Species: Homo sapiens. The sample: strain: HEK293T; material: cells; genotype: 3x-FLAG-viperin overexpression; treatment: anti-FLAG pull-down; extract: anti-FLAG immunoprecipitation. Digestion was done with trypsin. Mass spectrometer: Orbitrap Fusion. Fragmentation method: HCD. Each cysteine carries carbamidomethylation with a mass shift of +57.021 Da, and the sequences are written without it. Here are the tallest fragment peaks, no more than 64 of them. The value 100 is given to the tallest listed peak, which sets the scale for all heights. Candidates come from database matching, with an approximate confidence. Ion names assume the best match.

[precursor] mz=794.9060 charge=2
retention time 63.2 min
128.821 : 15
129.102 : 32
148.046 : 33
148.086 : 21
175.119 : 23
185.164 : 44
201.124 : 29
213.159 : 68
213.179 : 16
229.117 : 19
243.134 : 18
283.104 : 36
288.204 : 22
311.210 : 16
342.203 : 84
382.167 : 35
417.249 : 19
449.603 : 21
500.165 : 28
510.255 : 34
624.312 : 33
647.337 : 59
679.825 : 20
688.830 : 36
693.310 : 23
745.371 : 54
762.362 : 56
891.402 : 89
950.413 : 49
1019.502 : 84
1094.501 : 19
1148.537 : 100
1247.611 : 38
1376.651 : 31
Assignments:
1148.54: y9
891.40: y7
342.20: b3
1019.50: y8
213.16: b2
647.34: y5
762.36: y6
745.37: y12(2+)
185.16: a2
1247.61: y10
688.83: y11(2+)
510.26: y8(2+)
624.31: y10(2+)
1376.65: y11
201.12: int EV-CO
175.12: y1
288.20: y2
679.83: y11-H2O(2+)
229.12: int EV
417.25: y3
243.13: int LE
Possible peptides:
1. VLEVEKEDTEELR, 0.99
Monoisotopic mass: 1587.7992 Da
Intensity explained: 74%
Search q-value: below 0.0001
Protein match: G patch domain-containing protein 8 (GPATCH8, Q9UKJ3)
Position in protein: 100-112
Taxon: Homo sapiens
Precursor neutral mass: 1587.797 Da
Order taken from the database: T9-E10